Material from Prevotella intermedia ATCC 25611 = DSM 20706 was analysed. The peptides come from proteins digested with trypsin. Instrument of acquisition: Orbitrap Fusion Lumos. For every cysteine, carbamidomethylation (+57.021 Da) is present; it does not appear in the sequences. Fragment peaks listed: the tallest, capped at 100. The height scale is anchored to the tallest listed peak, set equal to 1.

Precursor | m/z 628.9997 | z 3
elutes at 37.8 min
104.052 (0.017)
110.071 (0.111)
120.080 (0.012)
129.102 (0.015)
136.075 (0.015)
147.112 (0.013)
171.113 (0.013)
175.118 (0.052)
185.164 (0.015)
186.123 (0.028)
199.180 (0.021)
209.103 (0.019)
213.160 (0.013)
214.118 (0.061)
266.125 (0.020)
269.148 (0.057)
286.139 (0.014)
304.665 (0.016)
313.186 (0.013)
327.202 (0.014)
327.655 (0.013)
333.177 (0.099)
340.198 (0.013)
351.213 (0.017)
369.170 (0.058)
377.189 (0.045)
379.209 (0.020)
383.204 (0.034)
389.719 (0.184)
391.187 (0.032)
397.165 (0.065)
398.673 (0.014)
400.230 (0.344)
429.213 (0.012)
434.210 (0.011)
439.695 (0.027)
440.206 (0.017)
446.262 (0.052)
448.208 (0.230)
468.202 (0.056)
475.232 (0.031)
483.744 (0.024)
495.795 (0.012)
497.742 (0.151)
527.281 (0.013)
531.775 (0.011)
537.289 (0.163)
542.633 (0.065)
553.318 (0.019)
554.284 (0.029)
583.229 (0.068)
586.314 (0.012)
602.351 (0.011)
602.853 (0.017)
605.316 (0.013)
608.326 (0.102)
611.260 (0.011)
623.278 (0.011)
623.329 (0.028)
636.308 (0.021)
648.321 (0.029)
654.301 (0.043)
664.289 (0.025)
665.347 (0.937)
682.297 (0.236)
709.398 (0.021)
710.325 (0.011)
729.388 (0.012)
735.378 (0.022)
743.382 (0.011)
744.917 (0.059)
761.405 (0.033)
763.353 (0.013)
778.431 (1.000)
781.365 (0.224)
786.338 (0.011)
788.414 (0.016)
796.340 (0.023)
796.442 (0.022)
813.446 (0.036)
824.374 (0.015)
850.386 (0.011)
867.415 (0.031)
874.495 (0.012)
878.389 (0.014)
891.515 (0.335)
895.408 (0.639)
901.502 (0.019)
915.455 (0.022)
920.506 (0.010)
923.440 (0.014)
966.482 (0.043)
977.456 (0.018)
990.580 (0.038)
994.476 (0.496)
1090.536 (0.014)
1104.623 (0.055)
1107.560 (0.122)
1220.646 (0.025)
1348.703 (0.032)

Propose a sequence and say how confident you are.
AGMHADVVNVILGAHPQR
Conf.: almost certain

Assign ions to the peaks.
y7+: 778.43
y6+: 665.35
b9+: 895.41
b10+: 994.48
y3+: 400.23
y8+: 891.52
b7+: 682.30
b9++: 448.21
b8+: 781.37
y7++: 389.72
y4+: 537.29
b10++: 497.74
b11+: 1107.56
imm H: 110.07
y5+: 608.33
y6++: 333.18
b6+: 583.23
b4+: 397.17
y15+++: 542.63
internal-VN: 214.12
y14++: 744.92
a4+: 369.17
y4++: 269.15
b5+: 468.20
y10+: 1104.62
y1+: 175.12
y8++: 446.26
a10+: 966.48
a7+: 654.30
y9+: 990.58
y15++: 813.45
y3-NH3+: 383.20
y7-NH3+: 761.41
b14+: 1348.70
b8++: 391.19
a9+: 867.42
b11++: 554.28
y6-NH3+: 648.32
parent-NH3+++: 623.33
internal-VN-CO: 186.12
b9-NH3++: 439.70
b12+: 1220.65
b7-H2O+: 664.29
y13++: 709.40
internal-GAH: 266.13
internal-LGAH: 379.21
internal-HA: 209.10
b10-NH3+: 977.46
a5+: 440.21
imm M: 104.05
y11++ iso1: 602.85
y5++: 304.67
internal-VI-CO: 185.16
b9-NH3+: 878.39
internal-NVI: 327.20
internal-ADV: 286.14
b11-NH3+: 1090.54
internal-VVN: 313.19
internal-LG: 171.11
internal-VI: 213.16
b8-H2O+: 763.35
y8-NH3+: 874.50
y9++: 495.80
y16+++: 586.31
y11++: 602.35
b15++: 743.38